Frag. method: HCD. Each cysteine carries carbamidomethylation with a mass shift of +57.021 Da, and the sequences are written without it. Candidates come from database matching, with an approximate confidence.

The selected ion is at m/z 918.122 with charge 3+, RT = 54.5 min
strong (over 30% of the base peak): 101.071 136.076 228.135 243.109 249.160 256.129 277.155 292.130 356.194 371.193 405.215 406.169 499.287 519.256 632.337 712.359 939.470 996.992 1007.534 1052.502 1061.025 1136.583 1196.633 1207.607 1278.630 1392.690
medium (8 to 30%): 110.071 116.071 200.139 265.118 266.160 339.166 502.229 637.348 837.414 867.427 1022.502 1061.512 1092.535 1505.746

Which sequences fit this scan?
IYQNIQDGSLDLNAAESGVQHKPSAP
Certainty: 99%

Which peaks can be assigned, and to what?
101.071 imm Q, 110.071 imm H, 116.071 y1, 136.076 imm Y, 200.139 int(NI-CO), 228.135 int(NI), 243.109 int(QN), 249.160 a2, 256.129 y3-H2O, 266.160 int(HK), 277.155 b2, 292.130 int(YQ), 356.194 int(QNI), 371.193 y4, 405.215 b3, 499.287 y5, 502.229 b4-NH3, 519.256 b4, 632.337 b5, 939.470 y19(2+), 996.992 y20(2+), 1007.534 y10, 1052.502 y21-NH3(2+), 1061.025 y21(2+), 1136.583 y11, 1207.607 y12, 1278.630 y13, 1392.690 y14, 1505.746 y15

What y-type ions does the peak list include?
y1, y4, y5, y10, y11, y12, y13, y14, y15, y19, y20 and y21.

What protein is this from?
Ras-related protein Rab-14 (RAB14, P61106), residues 172 to 197.

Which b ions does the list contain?
b2, b3, b4 and b5.

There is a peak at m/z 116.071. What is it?
You are looking at y1 at m/z 116.071, which corresponds to the last residue (P), charge 1+.